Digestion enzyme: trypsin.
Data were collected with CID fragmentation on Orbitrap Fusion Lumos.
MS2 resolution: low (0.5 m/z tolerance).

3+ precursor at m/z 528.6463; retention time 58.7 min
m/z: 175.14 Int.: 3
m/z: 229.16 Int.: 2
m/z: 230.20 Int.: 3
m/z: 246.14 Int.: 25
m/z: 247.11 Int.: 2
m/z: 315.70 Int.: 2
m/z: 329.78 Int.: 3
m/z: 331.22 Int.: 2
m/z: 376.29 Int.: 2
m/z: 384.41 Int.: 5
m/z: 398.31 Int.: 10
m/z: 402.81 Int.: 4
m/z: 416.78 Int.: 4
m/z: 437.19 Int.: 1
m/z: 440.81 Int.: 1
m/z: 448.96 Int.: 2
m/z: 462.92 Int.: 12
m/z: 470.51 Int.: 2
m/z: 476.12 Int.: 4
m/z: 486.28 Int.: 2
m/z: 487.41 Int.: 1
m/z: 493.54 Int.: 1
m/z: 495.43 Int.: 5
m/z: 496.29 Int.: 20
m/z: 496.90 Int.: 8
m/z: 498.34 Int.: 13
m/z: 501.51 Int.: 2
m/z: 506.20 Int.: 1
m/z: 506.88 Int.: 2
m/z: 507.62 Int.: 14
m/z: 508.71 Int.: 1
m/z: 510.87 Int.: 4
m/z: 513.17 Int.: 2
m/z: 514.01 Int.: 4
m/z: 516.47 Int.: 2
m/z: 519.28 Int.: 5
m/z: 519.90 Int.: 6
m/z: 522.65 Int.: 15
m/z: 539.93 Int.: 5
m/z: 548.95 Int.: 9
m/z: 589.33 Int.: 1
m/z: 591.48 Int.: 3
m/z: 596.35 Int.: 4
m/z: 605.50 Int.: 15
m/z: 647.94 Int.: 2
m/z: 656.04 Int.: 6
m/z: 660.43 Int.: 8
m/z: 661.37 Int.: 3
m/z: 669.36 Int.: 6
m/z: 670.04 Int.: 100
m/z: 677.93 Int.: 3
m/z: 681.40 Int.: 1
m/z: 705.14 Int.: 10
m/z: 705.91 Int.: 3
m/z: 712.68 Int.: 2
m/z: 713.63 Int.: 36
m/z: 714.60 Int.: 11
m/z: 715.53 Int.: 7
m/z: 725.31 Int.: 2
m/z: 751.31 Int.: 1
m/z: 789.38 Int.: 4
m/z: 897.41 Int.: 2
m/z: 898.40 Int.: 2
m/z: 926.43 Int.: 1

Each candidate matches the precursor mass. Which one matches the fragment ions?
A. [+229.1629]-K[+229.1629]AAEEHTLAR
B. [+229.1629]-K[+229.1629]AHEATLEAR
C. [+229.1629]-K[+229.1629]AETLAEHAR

B = [+229.1629]-K[+229.1629]AHEATLEAR. In terms of matched b and y ions, the counts are 7 for A, 14 for B and 7 for C.

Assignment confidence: 0.99
Peaks accounted for:
175.14: y(1)
229.16: y(2)-NH3
246.14: y(2)
329.78: b(2)++
462.92: b(4)++
498.34: b(5)++
522.65: precursor-H2O+++
548.95: b(6)++
605.50: b(7)++
660.43: y(6)
661.37: y(6) M+1
670.04: b(8)++
705.14: b(9)++
789.38: y(7)